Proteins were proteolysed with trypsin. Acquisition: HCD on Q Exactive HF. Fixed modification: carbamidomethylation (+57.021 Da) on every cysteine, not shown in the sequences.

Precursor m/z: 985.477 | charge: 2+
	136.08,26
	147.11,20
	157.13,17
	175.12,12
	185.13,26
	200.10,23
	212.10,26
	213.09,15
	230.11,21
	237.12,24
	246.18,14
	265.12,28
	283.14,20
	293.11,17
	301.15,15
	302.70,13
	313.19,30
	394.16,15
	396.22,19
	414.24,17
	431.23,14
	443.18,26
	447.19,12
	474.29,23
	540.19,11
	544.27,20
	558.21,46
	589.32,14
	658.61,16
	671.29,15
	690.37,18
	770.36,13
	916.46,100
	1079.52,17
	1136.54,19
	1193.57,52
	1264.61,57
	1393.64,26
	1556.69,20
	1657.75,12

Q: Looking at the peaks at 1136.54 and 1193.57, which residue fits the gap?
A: Gap 57.03: glycine (G), residue mass 57.02.

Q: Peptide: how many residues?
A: The peptide is 18 residues long.

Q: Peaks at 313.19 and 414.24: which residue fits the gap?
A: Measured gap 101.05 versus residue mass 101.05: a match to threonine (T).

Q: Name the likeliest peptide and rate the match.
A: IAQTYEAGGYPETDDLVK
Conf.: confident

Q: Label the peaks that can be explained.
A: immonium Y = 136.08 | y1+ = 147.11 | a2+ = 157.13 | b2+ = 185.13 | int(AQ) = 200.10 | int(QT-H2O) = 212.10 | int(QT) = 230.11 | int(TY-CO) = 237.12 | y2+ = 246.18 | int(TY) = 265.12 | int(AQT-H2O) = 283.14 | int(YE) = 293.11 | int(AQT) = 301.15 | b3+ = 313.19 | int(TYE) = 394.16 | b4-H2O+ = 396.22 | b4+ = 414.24 | int(PETD) = 443.18 | y4+ = 474.29 | int(PETDD) = 558.21 | y5+ = 589.32 | int(PETDDL) = 671.29 | y6+ = 690.37 | y14-NH3++ = 770.36 | y8+ = 916.46 | y9+ = 1079.52 | y10+ = 1136.54 | y11+ = 1193.57 | y12+ = 1264.61 | y13+ = 1393.64 | y14+ = 1556.69 | y15+ = 1657.75